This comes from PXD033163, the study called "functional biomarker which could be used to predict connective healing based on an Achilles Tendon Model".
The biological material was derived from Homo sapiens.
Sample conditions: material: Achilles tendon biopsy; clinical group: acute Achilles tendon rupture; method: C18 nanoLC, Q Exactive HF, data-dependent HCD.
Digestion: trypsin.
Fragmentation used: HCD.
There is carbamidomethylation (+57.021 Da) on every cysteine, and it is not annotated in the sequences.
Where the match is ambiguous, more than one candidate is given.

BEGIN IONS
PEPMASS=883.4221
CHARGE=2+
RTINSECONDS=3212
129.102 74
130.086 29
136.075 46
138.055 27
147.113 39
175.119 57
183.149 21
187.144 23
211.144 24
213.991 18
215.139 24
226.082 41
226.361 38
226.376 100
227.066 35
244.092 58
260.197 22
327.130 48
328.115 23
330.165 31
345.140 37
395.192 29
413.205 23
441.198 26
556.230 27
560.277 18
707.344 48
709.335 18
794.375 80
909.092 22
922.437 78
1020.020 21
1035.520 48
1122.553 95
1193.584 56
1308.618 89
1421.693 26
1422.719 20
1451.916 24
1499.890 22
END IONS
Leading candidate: QDTLDASLQSFQQER
Chance of being right: 99%
Runners-up: none in contention
Modified residues: none
Molecular formula: C73H116N22O29
Cleavages seen: 11 of 14
From protein: Spectrin alpha chain, erythrocytic 1 (SPTA1, P02549)
Residues: 1970-1984
Precursor neutral mass: 1764.830 Da
Annotation:
y1	175.119
TL-28 internal	187.144
TL internal	215.139
b2-18	226.082
b2-17	227.066
b2	244.092
b3-18	327.130
b3-17	328.115
DTL internal	330.165
b3	345.140
b4-17	441.198
b5-17	556.230
y4	560.277
y5	707.344
y6	794.375
y7	922.437
y8	1035.520
y9	1122.553
y10	1193.584
y11	1308.618
y12	1421.693